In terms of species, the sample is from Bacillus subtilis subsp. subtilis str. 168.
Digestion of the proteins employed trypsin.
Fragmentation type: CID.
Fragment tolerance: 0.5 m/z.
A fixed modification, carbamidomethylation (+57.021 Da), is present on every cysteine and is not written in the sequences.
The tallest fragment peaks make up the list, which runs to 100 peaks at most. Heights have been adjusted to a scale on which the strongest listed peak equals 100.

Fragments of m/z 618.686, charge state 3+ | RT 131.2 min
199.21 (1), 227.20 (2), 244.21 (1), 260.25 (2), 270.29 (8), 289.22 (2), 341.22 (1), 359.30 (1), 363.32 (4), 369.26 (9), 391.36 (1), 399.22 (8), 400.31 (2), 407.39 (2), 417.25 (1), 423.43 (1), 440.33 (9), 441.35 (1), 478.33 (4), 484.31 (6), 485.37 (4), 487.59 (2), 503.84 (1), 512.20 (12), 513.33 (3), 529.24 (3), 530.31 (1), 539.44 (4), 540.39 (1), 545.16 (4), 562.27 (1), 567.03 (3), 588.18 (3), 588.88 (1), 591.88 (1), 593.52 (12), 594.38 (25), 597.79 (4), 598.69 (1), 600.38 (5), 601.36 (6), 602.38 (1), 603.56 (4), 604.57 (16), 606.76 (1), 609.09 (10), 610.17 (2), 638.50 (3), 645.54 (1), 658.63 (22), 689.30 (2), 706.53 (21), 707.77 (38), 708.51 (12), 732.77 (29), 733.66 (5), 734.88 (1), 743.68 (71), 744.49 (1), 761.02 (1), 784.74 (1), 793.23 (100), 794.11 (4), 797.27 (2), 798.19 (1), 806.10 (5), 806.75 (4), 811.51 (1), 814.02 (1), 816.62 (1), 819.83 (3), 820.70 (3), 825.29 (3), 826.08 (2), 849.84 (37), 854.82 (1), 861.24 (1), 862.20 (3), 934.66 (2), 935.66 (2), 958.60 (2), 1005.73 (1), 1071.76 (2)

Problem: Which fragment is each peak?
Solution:
- y2 +LK, 260.25
- y9^2, 545.16
- y10^2 +Q, 609.09
- y11^2 +V, 658.63
- y12^2 +V, 707.77
- y13^2 +A, 743.68
- y14^2 +V, 793.23
- y15^2 +I, 849.84
- b2 +[+43.0058]-LI, 270.29
- b3 +V, 369.26
- b4 +A, 440.33
- b5 +V, 539.44
- b6 +V, 638.50
- b4 13C, 441.35
- b5 13C, 540.39

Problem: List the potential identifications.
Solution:
* [+43.0058]-LIVAVVQDQDSNRLLK (85%)

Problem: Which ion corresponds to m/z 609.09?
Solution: What appears at m/z 609.09 is y10^2, namely the last 10 residues (QDQDSNRLLK), charge 2+.